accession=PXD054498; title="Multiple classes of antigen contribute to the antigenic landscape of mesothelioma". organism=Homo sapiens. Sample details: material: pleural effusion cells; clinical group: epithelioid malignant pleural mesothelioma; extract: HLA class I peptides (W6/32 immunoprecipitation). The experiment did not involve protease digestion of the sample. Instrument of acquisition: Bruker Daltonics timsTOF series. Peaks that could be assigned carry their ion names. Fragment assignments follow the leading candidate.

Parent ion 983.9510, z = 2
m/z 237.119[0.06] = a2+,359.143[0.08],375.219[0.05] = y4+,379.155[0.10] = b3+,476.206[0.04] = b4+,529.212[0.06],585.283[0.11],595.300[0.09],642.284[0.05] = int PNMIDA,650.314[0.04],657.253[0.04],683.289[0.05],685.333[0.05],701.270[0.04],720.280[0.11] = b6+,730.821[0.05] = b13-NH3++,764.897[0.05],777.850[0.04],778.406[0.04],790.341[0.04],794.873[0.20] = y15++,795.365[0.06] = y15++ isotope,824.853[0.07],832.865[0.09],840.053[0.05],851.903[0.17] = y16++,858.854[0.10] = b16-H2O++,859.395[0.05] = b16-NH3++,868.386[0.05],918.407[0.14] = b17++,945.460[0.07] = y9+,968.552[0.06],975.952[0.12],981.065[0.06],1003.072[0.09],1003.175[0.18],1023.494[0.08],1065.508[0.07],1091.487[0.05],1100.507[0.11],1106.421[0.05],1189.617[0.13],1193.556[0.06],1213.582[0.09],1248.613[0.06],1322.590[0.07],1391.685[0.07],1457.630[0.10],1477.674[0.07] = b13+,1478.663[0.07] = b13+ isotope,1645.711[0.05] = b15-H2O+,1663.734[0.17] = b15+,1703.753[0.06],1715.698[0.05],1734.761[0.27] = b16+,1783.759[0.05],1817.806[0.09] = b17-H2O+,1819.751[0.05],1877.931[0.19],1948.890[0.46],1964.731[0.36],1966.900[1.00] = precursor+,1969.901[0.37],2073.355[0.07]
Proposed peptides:
  TYNPDESSKPNMIDAATL (99%)
Modified residues: none
Elemental formula: C83H131N21O32S
Calculated mass: 1965.8990 Da
Explained intensity: 42%
Cleavages seen: 10 of 17
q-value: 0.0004
Taxon: Homo sapiens
Observed mass: 1965.887 Da
Order taken from the database: T1-Y2, D5-E6, S7-K9, P10-I13